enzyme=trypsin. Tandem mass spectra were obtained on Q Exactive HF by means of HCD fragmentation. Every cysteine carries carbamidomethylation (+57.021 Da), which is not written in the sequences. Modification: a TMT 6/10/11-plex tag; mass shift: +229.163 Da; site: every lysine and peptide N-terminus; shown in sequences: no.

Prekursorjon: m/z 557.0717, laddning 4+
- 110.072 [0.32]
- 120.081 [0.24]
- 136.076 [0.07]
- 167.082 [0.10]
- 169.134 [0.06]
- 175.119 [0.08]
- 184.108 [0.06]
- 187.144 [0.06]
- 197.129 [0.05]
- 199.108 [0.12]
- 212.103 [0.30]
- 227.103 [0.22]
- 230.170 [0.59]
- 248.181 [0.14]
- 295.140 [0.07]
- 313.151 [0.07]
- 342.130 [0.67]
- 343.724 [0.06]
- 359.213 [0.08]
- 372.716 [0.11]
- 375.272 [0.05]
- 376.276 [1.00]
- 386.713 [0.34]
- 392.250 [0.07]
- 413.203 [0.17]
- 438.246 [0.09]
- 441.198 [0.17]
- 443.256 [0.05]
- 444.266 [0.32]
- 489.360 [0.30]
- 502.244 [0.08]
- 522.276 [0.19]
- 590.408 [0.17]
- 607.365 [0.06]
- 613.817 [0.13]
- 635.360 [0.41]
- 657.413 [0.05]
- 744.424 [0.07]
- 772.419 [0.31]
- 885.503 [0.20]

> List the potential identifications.
EYLHIPEDVVPNTLK
Certainty: 99%
Also possible: none close

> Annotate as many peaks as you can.
376.28  y1
489.36  y2
590.41  y3
359.21  b1
522.28  b2
635.36  b3
772.42  b4
386.71  b4++
885.50  b5
443.26  b5++
613.82  b8++
343.72  y4-H2O++
392.25  y5-H2O++
607.37  a3
744.42  a4
169.13  internal VP-CO
184.11  internal PN-CO
197.13  internal VP
199.11  internal PE-CO
212.10  internal PN
227.10  internal PE
295.14  internal PNT-H2O
313.15  internal PNT
342.13  internal PED
441.20  internal PEDV
110.07  immonium H
136.08  immonium Y
230.17  cleaved tag

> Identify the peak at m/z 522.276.
The ion observed at m/z 522.276 is b2. It represents the first 2 residues (EY), charge 1+.

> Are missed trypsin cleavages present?
None present.